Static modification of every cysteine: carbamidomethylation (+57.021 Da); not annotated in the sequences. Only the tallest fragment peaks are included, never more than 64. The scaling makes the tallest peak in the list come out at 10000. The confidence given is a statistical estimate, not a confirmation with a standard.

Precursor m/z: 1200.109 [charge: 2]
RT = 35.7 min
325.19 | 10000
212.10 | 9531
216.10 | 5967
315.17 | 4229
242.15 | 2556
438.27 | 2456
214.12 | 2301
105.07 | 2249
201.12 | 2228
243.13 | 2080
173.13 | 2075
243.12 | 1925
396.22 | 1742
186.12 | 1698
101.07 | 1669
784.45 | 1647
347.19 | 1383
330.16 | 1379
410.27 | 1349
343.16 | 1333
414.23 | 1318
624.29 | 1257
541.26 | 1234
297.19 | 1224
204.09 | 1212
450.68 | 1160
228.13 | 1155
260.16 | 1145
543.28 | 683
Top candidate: SLNVEPDGTGLTCSLAPNIISQL
ID confidence: 90%
Mods: only the fixed ones; Chemical formula: C102H171N27O37S; Monoisotopic mass: 2398.2050 Da; Share of listed intensity explained: 64%; Cleavages seen: 7 of 22; Stretches of unproven order: S1-L2, P6-A16, P17-I20, Q22-L23
Fragment matches: y2 at 260.16, y3 at 347.19, y7 at 784.45, b2 at 201.12, b3 at 315.17, b4 at 414.23, b5 at 543.28, y2-H2O at 242.15, y2-NH3 at 243.13, y3-NH3 at 330.16, b4-H2O at 396.22, a2 at 173.13, int(GTG) at 216.10, int(PNI) at 325.19, int(NVE) at 343.16, int(PNII) at 438.27, int(PDGTGL) at 541.26, imm Q at 101.07

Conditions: Organism: Equus caballus. Sample details: material: synovial fluid; extract: ProteoMiner depleted. The enzyme used for digestion was trypsin. Mass spectrometer used: Q Exactive.